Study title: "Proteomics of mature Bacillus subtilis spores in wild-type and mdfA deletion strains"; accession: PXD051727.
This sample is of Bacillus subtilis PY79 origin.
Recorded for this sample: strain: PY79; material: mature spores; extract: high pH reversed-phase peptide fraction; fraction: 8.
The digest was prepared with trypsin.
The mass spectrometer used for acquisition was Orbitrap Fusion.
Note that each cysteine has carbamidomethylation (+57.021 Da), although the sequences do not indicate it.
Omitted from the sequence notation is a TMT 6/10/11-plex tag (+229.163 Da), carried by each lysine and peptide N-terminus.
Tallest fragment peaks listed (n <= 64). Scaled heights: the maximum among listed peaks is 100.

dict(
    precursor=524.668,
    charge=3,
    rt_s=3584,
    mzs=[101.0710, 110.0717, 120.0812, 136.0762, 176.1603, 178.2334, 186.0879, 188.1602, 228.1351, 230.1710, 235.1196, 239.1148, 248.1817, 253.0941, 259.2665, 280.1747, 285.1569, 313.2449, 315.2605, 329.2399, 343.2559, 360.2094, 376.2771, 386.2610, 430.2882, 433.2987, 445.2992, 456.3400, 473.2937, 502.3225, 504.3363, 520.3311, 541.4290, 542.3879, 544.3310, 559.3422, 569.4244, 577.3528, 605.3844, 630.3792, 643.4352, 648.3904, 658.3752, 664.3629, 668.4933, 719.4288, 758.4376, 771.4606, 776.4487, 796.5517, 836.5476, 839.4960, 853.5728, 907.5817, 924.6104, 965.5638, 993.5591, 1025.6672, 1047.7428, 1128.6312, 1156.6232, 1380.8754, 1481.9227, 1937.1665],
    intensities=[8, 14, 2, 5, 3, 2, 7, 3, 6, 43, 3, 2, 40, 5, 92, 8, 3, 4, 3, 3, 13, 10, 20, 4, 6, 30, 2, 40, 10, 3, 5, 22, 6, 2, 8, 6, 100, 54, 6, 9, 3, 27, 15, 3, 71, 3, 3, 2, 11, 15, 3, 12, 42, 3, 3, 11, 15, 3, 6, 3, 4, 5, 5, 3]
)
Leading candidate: ILIVQGAAGSGK
Probability correct: 99%
PTMs: only the fixed ones; From protein: DNA helicase IV (helD, O32215); Residues: 228-239; Residues whose order the peaks leave open: none
Ion assignments: {"b3": 569.4244, "b4": 668.4933, "y4": 577.3528, "tag ion": 230.1710, "b6": 853.5728, "b2": 456.3400, "y2": 433.2987, "y5": 648.3904, "y3": 520.3311, "y1": 376.2771, "b5": 796.5517, "b1": 343.2559, "y7": 776.4487, "y5-H2O": 630.3792, "Q immonium": 101.0710, "y4-H2O 2+": 280.1747, "internal QG": 186.0879, "y4-H2O": 559.3422, "internal VQ": 228.1351, "a3": 541.4290, "b7": 924.6104, "b6-NH3": 836.5476, "a1": 315.2605, "y3-H2O": 502.3225, "internal VQG": 285.1569, "y6": 719.4288, "y7-H2O": 758.4376, "b7-NH3": 907.5817}